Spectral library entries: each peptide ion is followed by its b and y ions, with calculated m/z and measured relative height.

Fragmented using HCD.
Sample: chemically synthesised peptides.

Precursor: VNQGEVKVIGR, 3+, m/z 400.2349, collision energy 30
175.119	66	y1+
214.119	14	b2+
232.140	38	y2+
286.698	11	y5++
336.232	12	y6++
345.224	53	y3+
400.753	63	y7++
429.264	45	y8++
444.293	100	y4+
484.282	57	b9++
493.293	18	y9++
550.315	72	y10++
572.388	58	y5+
671.456	36	y6+
800.499	17	y7+
857.520	61	y8+

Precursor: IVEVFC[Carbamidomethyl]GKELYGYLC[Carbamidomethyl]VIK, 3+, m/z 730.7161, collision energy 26
147.113	4	y1+
213.160	40	b2+
260.197	4	y2+
342.202	19	b3+
359.265	2	y3+
398.225	2	y6++
426.736	1	y7++
441.271	7	b4+
508.268	7	y8++
519.296	6	y4+
531.768	4	b9++
588.310	3	b10++
632.380	7	y5+
669.842	2	b11++
693.378	2	y11++
698.352	2	b12++
721.889	6	y12++
748.370	2	b6+
779.884	1	b13++
795.443	8	y6+
801.905	13	y13++
805.391	1	b7+
852.465	37	y7+
875.439	35	y14++
924.973	25	y15++
933.486	1	b8+
989.494	100	y16++
1015.528	19	y8+
1039.028	18	y17++
1062.529	12	b9+
1128.612	3	y9+
1175.613	10	b10+
1257.655	3	y10+
1395.698	1	b12+

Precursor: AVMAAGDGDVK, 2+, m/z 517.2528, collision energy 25
147.113	4	y1+
171.113	57	b2+
246.181	14	y2+
302.153	32	b3+
331.161	1	y7++
361.208	1	y3+
366.680	1	y8++
373.190	20	b4+
418.230	9	y4+
432.200	63	y9++
444.228	9	b5+
481.734	3	y10++
501.249	1	b6+
533.257	4	y5+
590.278	55	y6+
616.276	1	b7+
661.315	84	y7+
732.352	90	y8+
788.324	1	b9+
863.393	100	y9+
887.393	1	b10+
962.461	1	y10+